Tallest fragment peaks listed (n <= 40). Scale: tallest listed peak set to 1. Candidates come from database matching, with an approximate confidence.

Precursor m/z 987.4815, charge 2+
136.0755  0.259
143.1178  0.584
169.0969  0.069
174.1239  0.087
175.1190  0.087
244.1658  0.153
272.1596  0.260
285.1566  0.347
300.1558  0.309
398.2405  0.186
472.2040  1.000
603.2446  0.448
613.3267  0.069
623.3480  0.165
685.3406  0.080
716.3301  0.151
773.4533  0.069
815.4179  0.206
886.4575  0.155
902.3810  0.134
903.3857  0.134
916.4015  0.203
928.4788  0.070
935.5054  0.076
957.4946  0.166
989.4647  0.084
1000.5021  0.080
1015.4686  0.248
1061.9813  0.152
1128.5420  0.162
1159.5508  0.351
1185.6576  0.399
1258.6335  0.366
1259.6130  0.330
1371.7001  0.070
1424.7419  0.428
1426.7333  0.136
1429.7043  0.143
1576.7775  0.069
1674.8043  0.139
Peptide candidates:
1. [Carbamidomethyl]-IEGDMIVC[Carbamidomethyl]AAYAHELPK (medium, 65%)
2. IE[Carbamidomethyl]GDMIVC[Carbamidomethyl]AAYAHELPK (very low, 10%)
Localization is not certain.
Interpreted peaks, assuming the first:
136.0755  0.259 <Imm-Y>
143.1178  0.584 <a1>
169.0969  0.069 <?>
174.1239  0.087 <?>
175.1190  0.087 <?>
244.1658  0.153 <y2>
272.1596  0.260 <a2>
285.1566  0.347 <?>
300.1558  0.309 <b2>
398.2405  0.186 <?>
472.2040  1.000 <b4>
603.2446  0.448 <b5>
613.3267  0.069 <?>
623.3480  0.165 <y5>
685.3406  0.080 <?>
716.3301  0.151 <b6>
773.4533  0.069 <?>
815.4179  0.206 <?>
886.4575  0.155 <?>
902.3810  0.134 <?>
903.3857  0.134 <?>
916.4015  0.203 <?>
928.4788  0.070 <y8>
935.5054  0.076 <?>
957.4946  0.166 <?>
989.4647  0.084 <?>
1000.5021  0.080 <?>
1015.4686  0.248 <?>
1061.9813  0.152 <?>
1128.5420  0.162 <?>
1159.5508  0.351 <y10>
1185.6576  0.399 <?>
1258.6335  0.366 <y11>
1259.6130  0.330 <?>
1371.7001  0.070 <y12>
1424.7419  0.428 <?>
1426.7333  0.136 <?>
1429.7043  0.143 <?>
1576.7775  0.069 <?>
1674.8043  0.139 <y15>

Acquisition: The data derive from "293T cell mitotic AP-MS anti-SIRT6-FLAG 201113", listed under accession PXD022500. The origin of the sample is Homo sapiens. Paclitaxel-arrested 293T cells lysed, anti-FLAG immunoprecipitation, SDS-PAGE, in-gel tryptic digestion; nano-LC C18 120 min gradient, Q Exactive HF-X DDA, ion trap CID MS/MS; Sequest HT/Proteome Discoverer and SAINT scoring. Conditions of this sample: strain: HEK293T; material: cells; treatment: paclitaxel (mitotic arrest); time: mitosis; medium: DMEM with 10% fetal bovine serum; extract: anti-FLAG immunoprecipitation, in-gel digest. Proteins were subjected to digestion with trypsin. MS/MS fragmentation: HCD.